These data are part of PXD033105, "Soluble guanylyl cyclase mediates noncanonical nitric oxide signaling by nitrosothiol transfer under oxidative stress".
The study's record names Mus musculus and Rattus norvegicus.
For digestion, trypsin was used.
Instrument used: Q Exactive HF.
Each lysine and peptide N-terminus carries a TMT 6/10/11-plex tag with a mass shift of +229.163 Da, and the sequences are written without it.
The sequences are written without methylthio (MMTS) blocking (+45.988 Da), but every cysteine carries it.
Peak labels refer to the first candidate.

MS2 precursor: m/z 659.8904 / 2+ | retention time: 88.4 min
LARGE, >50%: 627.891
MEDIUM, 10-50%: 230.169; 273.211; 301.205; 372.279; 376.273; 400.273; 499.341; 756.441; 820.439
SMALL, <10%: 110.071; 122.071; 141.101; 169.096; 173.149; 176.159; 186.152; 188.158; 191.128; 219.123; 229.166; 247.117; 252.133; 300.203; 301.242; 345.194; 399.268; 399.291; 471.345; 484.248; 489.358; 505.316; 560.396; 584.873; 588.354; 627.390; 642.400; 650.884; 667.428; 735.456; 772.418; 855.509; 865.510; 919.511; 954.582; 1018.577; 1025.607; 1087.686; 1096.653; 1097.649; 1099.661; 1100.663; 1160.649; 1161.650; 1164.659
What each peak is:
y1: 376.273
y2: 505.316
y5: 820.439
y6: 919.511
y7: 1018.577
b1: 301.205
b2: 400.273
b3: 499.341
b5: 667.428
y3-CH4SO: 588.354
y5-CH4SO: 756.441
y6-CH4SO: 855.509
y7-CH4SO: 954.582
a1: 273.211
a2: 372.279
a3: 471.345
precursor-CH4SO 2+: 627.891
precursor-H2O 2+: 650.884
tag ion: 230.169
Shortlist: {"AVVPAM(ox)EK": "99%"}
PTMs: oxidation on M6 | Share of listed intensity explained: 78% | Bond coverage: 6 of 7 | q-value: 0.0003 | Protein: Dehydrogenase/reductase SDR family member 4 (Dhrs4, Q8VID1) | Position in protein: 152-159 | Species: Rattus norvegicus | Precursor neutral mass: 1317.766 Da